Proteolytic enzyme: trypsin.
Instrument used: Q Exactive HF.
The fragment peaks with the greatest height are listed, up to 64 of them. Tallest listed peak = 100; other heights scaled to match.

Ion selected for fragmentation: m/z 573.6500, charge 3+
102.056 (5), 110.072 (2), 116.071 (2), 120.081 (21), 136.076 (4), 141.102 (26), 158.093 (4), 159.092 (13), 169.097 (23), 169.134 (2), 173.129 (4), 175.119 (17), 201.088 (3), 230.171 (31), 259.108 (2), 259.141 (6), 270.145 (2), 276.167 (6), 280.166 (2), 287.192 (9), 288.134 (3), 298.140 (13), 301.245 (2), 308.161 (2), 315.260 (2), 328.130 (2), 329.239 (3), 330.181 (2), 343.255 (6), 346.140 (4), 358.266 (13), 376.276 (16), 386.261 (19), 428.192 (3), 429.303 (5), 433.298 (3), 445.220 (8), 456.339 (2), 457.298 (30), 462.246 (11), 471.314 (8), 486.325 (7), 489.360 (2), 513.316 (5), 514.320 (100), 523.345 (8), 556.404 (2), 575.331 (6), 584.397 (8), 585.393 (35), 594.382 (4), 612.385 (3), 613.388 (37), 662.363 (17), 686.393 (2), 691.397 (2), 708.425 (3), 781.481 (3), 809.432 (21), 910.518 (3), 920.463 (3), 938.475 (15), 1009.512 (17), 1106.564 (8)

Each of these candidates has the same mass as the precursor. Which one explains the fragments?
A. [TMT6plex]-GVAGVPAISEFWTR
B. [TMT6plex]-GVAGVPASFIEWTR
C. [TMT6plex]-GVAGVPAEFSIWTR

[TMT6plex]-GVAGVPAEFSIWTR, choice C. Ion types: b and y; matched: 12 for A, 12 for B and 16 for C.

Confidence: high
Annotation: imm. E at 102.056, imm. F at 120.081, int PA-CO at 141.102, y1-NH3 at 158.093, imm. W at 159.092, int PA at 169.097, y1 at 175.119, int AE at 201.088, tag ion at 230.171, y2-NH3 at 259.141, y2 at 276.167, b1 at 287.192, int WT at 288.134, int PAE at 298.140, a2 at 358.266, b2 at 386.261, a3 at 429.303, y3-NH3 at 445.220, b3 at 457.298, y3 at 462.246, a4 at 486.325, b4 at 514.320, y4 at 575.331, a5 at 585.393, b5 at 613.388, y5 at 662.363, b7 at 781.481, y6 at 809.432, b8 at 910.518, y7-H2O at 920.463, y7 at 938.475, y8 at 1009.512, y9 at 1106.564